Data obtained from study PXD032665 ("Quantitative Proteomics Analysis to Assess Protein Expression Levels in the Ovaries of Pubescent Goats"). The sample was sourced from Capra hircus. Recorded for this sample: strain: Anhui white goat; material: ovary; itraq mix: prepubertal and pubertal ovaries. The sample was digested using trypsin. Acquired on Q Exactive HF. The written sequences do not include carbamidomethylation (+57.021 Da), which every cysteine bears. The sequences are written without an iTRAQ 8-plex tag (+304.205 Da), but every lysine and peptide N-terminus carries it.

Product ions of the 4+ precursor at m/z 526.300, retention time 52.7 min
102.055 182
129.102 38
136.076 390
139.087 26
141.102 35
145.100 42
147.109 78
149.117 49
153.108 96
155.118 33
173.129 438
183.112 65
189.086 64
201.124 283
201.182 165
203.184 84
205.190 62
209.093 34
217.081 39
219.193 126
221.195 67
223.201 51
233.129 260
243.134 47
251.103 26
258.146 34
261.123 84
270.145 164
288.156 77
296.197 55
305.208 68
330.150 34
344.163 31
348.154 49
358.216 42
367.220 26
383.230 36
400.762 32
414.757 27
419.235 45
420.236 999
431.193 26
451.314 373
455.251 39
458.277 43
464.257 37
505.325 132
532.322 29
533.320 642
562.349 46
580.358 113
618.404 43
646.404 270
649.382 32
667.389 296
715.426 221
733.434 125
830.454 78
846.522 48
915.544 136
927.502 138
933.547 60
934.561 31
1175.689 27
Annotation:
420.236: b1
533.320: b2
173.129: LS-CO internal
136.076: Y immonium
451.314: y1
667.389: y3
201.124: LS internal
646.404: b3
233.129: PY-CO internal
715.426: b4-H2O
102.055: E immonium
270.145: SLS-H2O internal
927.502: y5
915.544: b6-H2O
505.325: a2
733.434: b4
580.358: y2
261.123: PY internal
830.454: y4
288.156: SLS internal
305.208: whole tag
183.112: LS-H2O internal
189.086: SE-CO internal
933.547: b6
348.154: PYS internal
846.522: b5
243.134: LE internal
562.349: y2-H2O
618.404: a3
455.251: y5-H2O(2+)
217.081: SE internal
464.257: y5(2+)
649.382: y3-H2O
1175.689: b8
251.103: YS internal
Match: DLLSLSLEPYSEK - near certain, 99%
Modified residues: only the fixed ones
Elemental formula: C81[13C]14H156N20[15N]2O30
Matched intensity: 80%
Order taken from the database: L7-E8